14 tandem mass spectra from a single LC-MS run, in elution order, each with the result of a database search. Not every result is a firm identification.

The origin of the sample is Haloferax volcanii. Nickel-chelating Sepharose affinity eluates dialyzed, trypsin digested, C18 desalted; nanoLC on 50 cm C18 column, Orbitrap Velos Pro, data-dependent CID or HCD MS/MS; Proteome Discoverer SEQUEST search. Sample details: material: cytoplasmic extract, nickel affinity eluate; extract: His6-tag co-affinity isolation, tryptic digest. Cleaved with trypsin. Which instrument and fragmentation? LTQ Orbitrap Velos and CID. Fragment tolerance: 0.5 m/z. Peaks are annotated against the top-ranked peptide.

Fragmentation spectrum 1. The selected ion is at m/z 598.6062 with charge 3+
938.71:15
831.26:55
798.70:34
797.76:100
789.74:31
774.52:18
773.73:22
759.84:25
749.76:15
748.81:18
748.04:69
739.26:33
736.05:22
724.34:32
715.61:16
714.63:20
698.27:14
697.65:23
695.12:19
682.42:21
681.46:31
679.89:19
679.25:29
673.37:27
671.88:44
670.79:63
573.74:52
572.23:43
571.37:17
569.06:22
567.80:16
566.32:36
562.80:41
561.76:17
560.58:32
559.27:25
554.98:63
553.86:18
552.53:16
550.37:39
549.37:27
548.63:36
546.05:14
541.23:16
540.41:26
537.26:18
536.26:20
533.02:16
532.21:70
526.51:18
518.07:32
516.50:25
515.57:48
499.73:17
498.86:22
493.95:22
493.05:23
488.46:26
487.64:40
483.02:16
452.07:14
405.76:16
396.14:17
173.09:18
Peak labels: 173.09: a2 | 452.07: b8(2+) | 487.64: b9(2+) | 515.57: y9(2+) | 532.21: y14(3+) or y5-H2O | 550.37: y5 | 679.25: y12(2+) | 724.34: b13(2+) | 748.04: y13(2+) | 773.73: b14(2+) | 797.76: y14(2+) | 831.26: b15(2+)
Ranked matches:
  SLVHQAEHADRSDVDD | 99%
Modifications: none
Monoisotopic mass: 1792.7976 Da
Mass error: -0.5 ppm
Neutral mass: 1792.797 Da

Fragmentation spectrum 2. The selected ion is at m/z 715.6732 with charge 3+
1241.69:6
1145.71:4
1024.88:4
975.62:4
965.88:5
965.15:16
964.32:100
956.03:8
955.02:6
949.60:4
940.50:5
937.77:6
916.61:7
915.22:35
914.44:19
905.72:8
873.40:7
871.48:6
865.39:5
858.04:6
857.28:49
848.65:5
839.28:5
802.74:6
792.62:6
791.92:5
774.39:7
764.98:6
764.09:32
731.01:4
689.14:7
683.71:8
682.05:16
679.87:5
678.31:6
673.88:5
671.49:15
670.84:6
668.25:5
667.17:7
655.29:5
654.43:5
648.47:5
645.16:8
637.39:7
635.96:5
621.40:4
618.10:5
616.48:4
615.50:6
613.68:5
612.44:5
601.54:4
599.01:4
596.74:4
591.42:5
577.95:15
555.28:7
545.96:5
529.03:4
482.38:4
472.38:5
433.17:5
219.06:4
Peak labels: 219.06: b2 | 433.17: b4 | 577.95: y11(2+) | 621.40: y12(2+) | 637.39: y6 | 764.09: y15(2+) | 774.39: y7 | 857.28: y17(2+) | 873.40: y8 | 905.72: y18-H2O(2+) | 914.44: y18(2+) | 956.03: b19(2+) | 964.32: y19(2+) | 1241.69: y12
Ranked matches:
  AM(+15.99)VDGEVSVSPLAVHHGHATD | 99%
Modifications: oxidation on M2
Monoisotopic mass: 2143.9957 Da
Mass error: +1.0 ppm
Organism: Haloferax volcanii
Neutral mass: 2143.998 Da

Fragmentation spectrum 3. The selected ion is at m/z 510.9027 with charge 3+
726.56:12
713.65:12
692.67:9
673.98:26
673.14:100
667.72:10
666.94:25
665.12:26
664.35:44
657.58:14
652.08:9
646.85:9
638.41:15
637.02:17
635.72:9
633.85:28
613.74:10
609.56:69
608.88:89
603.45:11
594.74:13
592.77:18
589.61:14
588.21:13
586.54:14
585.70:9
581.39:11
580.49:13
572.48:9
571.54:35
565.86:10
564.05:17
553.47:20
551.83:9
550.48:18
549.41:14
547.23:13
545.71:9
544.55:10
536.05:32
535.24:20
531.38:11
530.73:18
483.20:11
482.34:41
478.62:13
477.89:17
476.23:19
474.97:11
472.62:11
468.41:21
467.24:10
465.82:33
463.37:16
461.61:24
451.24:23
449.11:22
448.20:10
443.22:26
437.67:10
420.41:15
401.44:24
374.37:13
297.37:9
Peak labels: 401.44: b8(2+) | 465.82: b9(2+)
Ranked matches:
  GEPFDALAEADPDAL | 35%
Neutral mass: 1529.686 Da

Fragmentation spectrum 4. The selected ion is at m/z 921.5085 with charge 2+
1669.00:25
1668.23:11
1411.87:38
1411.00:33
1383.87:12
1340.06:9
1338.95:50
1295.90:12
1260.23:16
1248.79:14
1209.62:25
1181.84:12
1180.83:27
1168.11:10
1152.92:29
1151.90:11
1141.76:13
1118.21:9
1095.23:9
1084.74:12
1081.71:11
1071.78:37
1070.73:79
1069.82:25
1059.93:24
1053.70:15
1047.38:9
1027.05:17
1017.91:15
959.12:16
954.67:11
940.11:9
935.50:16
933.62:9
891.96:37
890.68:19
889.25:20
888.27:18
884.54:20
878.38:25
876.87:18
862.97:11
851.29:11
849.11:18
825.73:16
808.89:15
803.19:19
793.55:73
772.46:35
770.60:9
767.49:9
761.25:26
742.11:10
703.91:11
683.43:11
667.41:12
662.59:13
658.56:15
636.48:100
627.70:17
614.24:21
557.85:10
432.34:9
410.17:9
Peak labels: 432.34: y4 | 614.24: y11(2+) | 662.59: y6 | 772.46: b8 | 878.38: y17(2+) | 1053.70: y10-NH3 or a11 | 1070.73: y10 | 1071.78: y10 iso1 | 1081.71: b11 | 1180.83: b12 | 1181.84: b12 iso1 | 1411.00: b14 | 1668.23: y16 or b17
Ranked matches:
  SSAAGIERPLVVTESVAR | 80%
Neutral mass: 1841.002 Da

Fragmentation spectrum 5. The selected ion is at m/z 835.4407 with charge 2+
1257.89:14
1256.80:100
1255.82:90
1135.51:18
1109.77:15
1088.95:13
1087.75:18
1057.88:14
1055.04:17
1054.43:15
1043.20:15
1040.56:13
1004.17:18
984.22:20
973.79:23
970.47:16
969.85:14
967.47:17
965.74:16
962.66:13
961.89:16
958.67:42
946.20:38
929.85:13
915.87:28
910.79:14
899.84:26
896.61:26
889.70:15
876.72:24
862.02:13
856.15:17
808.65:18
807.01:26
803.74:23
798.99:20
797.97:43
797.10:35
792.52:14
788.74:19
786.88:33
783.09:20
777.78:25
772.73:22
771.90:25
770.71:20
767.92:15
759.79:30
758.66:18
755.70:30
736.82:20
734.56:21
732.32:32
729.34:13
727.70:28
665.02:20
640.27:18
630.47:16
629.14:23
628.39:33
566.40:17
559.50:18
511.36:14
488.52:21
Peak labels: 488.52: y4 | 559.50: y5 | 628.39: y12(2+) | 630.47: y6 | 758.66: y7 | 958.67: y9 | 1040.56: b10 | 1087.75: y10 | 1255.82: y12
Ranked matches:
  ITSLPAEQ(+0.98)AQAAALER | 40%
  ITSLPAEQAQ(+0.98)AAALER | 20%
The site of the modification is ambiguous.
Neutral mass: 1668.867 Da

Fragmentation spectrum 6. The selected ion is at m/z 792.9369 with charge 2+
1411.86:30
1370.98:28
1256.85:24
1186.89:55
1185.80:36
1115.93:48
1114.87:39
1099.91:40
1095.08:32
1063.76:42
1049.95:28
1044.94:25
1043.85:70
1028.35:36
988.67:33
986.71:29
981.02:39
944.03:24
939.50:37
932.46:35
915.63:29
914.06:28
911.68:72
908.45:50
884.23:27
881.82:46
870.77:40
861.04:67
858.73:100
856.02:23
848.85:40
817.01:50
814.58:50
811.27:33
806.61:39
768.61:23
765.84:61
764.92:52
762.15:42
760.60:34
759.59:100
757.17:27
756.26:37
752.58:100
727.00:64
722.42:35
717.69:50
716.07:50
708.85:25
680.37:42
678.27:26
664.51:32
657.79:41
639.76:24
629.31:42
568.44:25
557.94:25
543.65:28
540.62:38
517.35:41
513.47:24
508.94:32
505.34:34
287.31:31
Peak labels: 287.31: b3 | 513.47: y9-H2O(2+) | 517.35: y4 | 557.94: y10(2+) | 759.59: y6 | 760.60: y6 iso1 | 764.92: y14(2+) | 858.73: y7 | 986.71: y8 | 1043.85: y9 | 1044.94: y9 iso1 | 1114.87: y10 | 1185.80: y11
Ranked matches:
  GQTIAAGKVLEVNER | 99%
Modifications: none
Monoisotopic mass: 1583.8631 Da
Mass error: -2.4 ppm
Neutral mass: 1583.859 Da

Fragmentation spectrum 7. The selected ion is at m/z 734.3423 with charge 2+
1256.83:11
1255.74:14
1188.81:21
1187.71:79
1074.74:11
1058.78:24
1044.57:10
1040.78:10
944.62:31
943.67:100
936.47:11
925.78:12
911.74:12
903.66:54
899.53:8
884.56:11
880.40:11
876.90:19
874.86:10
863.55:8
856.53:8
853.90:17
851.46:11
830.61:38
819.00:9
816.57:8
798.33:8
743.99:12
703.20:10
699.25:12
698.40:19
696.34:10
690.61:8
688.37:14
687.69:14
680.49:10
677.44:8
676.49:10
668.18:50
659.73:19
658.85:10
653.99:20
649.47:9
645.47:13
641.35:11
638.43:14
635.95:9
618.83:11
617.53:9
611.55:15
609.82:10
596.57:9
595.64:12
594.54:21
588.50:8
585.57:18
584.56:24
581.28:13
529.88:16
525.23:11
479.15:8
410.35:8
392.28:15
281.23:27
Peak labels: 281.23: y2 | 392.28: y3-H2O | 410.35: y3 or b4-H2O | 525.23: y4 | 584.56: b5 | 638.43: y5 | 668.18: b11(2+) | 830.61: b7 | 884.56: y7 | 943.67: b8 | 944.62: b8 iso1 | 1058.78: b9 | 1187.71: b10 | 1188.81: b10 iso1 | 1255.74: y10 | 1256.83: y10 iso1
Ranked matches:
  VITNRMDIDEFD | 99%
Modifications: none
Monoisotopic mass: 1466.6711 Da
Mass error: -0.7 ppm
Neutral mass: 1466.670 Da

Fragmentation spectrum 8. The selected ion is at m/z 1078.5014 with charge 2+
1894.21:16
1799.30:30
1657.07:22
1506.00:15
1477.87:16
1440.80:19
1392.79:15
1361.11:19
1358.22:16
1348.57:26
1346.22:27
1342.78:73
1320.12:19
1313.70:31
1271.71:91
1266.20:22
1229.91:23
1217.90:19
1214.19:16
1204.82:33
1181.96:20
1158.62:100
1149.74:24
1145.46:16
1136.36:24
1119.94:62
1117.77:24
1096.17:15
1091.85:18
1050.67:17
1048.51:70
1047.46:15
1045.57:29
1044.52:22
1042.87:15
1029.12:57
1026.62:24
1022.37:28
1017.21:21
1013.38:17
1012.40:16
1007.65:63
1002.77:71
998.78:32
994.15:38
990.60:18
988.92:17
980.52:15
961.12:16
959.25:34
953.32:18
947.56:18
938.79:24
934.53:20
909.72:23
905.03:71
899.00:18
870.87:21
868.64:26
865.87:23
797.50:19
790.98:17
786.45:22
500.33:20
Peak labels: 500.33: b5 | 786.45: y7 | 797.50: b8-NH3 | 868.64: b9-NH3 | 905.03: b17(2+) | 980.52: b10-H2O | 998.78: b10 | 1012.40: b19(2+) or y19-H2O(2+) | 1026.62: y9-H2O | 1044.52: y9 | 1158.62: y10 | 1271.71: y11 | 1342.78: y12 | 1440.80: b14-NH3 | 1657.07: y15
Ranked matches:
  N(+0.98)AEIASNLALNEESDHVTID | 70%
Neutral mass: 2154.988 Da

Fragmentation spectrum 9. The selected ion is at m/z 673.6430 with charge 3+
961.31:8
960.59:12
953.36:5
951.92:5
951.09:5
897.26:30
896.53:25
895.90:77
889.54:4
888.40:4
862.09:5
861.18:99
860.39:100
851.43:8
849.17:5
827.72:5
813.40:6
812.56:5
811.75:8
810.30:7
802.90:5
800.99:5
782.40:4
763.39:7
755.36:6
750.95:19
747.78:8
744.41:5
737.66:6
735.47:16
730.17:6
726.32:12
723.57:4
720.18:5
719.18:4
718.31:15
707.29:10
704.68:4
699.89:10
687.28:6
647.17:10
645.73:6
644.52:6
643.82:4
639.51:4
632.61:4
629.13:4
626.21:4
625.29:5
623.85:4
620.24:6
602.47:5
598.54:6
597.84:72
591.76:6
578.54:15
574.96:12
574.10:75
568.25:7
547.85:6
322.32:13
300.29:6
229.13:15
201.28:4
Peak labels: 229.13: b2 | 300.29: b3 | 322.32: y2 | 574.10: y4 or y14(3+) | 597.84: y15(3+) | 639.51: y10(2+) | 687.28: y5 | 851.43: y14-H2O(2+) | 860.39: y14(2+) | 895.90: y15(2+) | 960.59: y16(2+)
Ranked matches:
  VEAPQ(+0.98)TDEGWFALHDFR | 55%
Neutral mass: 2017.907 Da

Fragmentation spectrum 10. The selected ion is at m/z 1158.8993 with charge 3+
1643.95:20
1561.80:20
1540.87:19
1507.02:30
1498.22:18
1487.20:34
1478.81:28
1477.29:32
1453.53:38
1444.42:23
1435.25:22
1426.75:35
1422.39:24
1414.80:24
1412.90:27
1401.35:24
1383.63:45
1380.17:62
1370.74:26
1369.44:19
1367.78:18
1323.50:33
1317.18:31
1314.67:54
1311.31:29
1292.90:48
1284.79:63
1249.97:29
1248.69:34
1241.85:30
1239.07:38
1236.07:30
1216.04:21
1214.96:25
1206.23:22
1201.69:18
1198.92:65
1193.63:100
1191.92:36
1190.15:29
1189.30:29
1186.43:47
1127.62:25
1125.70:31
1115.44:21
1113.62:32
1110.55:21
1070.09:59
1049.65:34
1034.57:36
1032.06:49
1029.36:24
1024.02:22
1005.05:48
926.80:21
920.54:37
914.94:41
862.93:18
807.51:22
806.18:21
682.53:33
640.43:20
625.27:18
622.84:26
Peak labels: 640.43: b7-NH3 | 914.94: b19(2+) | 920.54: y8 | 1034.57: y9 | 1110.55: b12-NH3 | 1113.62: b23(2+) | 1127.62: b12 | 1248.69: y11 | 1317.18: b27-H2O(2+) | 1412.90: b15 | 1426.75: b29(2+)
Ranked matches:
  ALSTNVAQVADGADVTQADIEGVVDNPSNVNYAR picked at isotope +1 | 55%
Neutral mass: 3473.676 Da (M+1 peak)

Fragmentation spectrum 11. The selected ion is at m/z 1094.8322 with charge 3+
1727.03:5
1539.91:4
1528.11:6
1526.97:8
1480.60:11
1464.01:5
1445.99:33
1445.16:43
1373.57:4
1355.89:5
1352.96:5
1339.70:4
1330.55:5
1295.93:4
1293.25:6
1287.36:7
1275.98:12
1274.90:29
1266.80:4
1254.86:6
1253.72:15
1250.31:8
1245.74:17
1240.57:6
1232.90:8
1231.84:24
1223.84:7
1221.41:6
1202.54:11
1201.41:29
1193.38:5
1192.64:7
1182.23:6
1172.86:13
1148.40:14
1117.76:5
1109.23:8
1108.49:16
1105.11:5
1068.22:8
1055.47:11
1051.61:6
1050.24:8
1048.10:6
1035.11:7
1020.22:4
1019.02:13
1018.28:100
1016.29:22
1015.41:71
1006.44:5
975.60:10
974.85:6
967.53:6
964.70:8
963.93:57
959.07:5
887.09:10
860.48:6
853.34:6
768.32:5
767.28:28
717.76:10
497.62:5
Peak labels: 717.76: y11(2+) | 767.28: y12(2+) | 963.93: y25(3+) | 1015.41: y18(2+) | 1018.28: y26(3+) | 1108.49: y19(2+) | 1172.86: y20(2+) | 1192.64: y21-H2O(2+) | 1201.41: y21(2+) | 1253.72: b10 | 1254.86: b10 iso1 | 1274.90: y22(2+) | 1445.16: y25(2+) | 1526.97: y26(2+)
Ranked matches:
  MVYPDQFGEWPGAVGDVPEDEQ(+0.98)LFDRER | 90%
Modifications: deamidation on Q22
Monoisotopic mass: 3281.4612 Da
Mass error: +4.1 ppm
Neutral mass: 3281.475 Da

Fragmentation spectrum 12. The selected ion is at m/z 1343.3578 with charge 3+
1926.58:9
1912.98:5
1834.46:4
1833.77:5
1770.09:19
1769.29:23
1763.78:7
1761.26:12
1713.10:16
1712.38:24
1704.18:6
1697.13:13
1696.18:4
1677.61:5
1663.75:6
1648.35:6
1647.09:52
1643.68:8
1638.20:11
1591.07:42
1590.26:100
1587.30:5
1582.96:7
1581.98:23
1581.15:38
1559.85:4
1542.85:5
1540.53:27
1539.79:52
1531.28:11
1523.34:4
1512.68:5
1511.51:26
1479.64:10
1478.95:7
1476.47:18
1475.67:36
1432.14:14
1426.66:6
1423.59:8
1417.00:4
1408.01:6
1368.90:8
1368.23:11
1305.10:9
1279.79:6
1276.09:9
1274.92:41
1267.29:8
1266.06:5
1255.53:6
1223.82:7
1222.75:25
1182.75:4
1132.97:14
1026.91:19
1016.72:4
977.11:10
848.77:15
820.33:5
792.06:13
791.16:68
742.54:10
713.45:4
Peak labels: 742.54: y6 | 848.77: b7 | 1182.75: y22(2+) | 1274.92: b12-H2O or y24(2+) | 1305.10: y37(3+) | 1368.23: y26(2+) | 1408.01: y12-H2O | 1423.59: y27-H2O(2+) | 1475.67: y28(2+) | 1478.95: b14 | 1511.51: y29(2+) | 1539.79: y30(2+) | 1590.26: y31(2+) | 1638.20: y32-H2O(2+) | 1643.68: b32(2+) | 1647.09: y32(2+) | 1697.13: y15 | 1833.77: y35(2+)
Ranked matches:
  DFVKNMITGASQADNAVLVVAADDGVAPQ(+0.98)TREHVFLAR picked at isotope +1 | 80%
  DFVKNMITGASQADN(+0.98)AVLVVAADDGVAPQTREHVFLAR picked at isotope +1 | 5%
Organism: Haloferax volcanii
Neutral mass: 4027.052 Da (M+1 peak)

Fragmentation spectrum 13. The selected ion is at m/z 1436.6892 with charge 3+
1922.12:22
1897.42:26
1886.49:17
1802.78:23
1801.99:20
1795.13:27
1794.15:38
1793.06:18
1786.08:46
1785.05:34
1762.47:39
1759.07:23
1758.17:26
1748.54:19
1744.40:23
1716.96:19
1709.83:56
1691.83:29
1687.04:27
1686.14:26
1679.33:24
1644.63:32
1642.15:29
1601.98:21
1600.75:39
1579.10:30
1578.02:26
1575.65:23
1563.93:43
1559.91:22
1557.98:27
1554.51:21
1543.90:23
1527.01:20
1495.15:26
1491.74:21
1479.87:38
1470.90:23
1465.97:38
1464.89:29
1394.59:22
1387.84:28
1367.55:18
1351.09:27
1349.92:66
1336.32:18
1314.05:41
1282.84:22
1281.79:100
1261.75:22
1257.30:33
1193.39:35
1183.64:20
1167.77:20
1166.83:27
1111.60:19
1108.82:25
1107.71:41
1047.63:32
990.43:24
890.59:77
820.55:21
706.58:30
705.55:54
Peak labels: 705.55: y7 | 706.58: y7 iso1 | 820.55: y8 | 890.59: b8 | 1107.71: y11 | 1108.82: y11 iso1 | 1111.60: b19(2+) | 1166.83: b10 | 1167.77: b10 iso1 | 1193.39: y22(2+) or b20(2+) | 1261.75: y23(2+) | 1281.79: b11 | 1282.84: b11 iso1 | 1349.92: y13 | 1351.09: y13 iso1 | 1464.89: y14 | 1470.90: b25-H2O(2+) | 1479.87: b25(2+) | 1557.98: b13 | 1559.91: y15-H2O | 1578.02: y15 | 1579.10: y15 iso1 | 1600.75: b27(2+) | 1744.40: b30(2+) | 1786.08: b15 | 1793.06: b31-H2O(2+) | 1794.15: y17 | 1795.13: y17 iso1 | 1801.99: b31(2+)
Ranked matches:
  SFDRLGVDYIDLYQ(+0.98)VHGLEYESELDEITADDGALAAFR picked at isotope +1 | 85%
  SFDRLGVDYIDLYQVHGLEYESELDEITADDGALAAFR picked at isotope +2 | 5%
Either deamidation, or the instrument picked a heavier isotope.
Modifications: deamidation on Q14
Monoisotopic mass: 4306.0230 Da
Neutral mass: 4307.046 Da (M+1 peak)

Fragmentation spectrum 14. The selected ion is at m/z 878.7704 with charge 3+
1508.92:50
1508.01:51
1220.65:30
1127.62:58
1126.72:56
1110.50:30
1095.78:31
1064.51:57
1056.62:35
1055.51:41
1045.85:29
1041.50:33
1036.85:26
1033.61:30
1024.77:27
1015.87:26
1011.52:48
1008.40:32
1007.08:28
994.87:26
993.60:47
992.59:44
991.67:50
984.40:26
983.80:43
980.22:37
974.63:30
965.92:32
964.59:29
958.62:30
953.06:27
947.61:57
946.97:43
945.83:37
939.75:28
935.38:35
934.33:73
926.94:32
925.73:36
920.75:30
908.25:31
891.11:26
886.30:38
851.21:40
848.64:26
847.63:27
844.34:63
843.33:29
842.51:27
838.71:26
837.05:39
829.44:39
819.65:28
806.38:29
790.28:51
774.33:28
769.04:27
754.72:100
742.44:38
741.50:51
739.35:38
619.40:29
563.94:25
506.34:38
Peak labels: 506.34: y4 | 563.94: b9(2+) | 619.40: y5 | 741.50: b6 | 754.72: y13(2+) | 790.28: y14(2+) | 819.65: y7 | 908.25: b15(2+) | 946.97: y16(2+) | 1008.40: b17(2+) | 1033.61: y9 | 1055.51: b8 | 1064.51: b18(2+) | 1126.72: b9 | 1508.01: y13 | 1508.92: y13 iso1
Ranked matches:
  IRQEDVWQAPFDDVDSLLSMLR picked at isotope +1 | 75%
  IRQ(+0.98)EDVWQAPFDDVDSLLSMLR | 5%
Neutral mass: 2633.289 Da (M+1 peak)